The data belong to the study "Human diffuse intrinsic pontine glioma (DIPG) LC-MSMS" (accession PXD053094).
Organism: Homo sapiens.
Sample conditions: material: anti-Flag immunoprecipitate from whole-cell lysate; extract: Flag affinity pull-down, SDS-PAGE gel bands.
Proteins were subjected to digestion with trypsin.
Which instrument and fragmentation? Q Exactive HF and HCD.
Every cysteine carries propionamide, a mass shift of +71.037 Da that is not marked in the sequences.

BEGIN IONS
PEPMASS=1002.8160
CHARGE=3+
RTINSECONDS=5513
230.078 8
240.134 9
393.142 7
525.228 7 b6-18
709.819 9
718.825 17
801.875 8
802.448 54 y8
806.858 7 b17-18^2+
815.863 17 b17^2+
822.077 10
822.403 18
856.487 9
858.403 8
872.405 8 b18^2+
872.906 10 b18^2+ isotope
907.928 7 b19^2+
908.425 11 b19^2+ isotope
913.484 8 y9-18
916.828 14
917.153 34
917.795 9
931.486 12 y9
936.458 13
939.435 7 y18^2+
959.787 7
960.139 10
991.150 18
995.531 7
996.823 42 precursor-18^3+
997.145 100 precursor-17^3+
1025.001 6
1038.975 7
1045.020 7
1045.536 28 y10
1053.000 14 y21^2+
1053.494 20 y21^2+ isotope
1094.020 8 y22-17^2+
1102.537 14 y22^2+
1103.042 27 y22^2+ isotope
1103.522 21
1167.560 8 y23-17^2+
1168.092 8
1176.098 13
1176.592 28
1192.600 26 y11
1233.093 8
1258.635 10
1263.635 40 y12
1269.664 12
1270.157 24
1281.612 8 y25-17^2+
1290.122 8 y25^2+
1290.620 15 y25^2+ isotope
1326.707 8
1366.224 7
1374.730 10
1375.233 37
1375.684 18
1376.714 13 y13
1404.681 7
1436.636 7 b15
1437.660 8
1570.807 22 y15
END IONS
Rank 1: EAGGIDLFVGGIGPDGHIAFNEPGSSLVSR plus a calcium ion in place of two protons (+37.947 Da), site not determined
Confidence in the match: 40%
Lower-ranked matches: none close
Observed mass: 3005.426 Da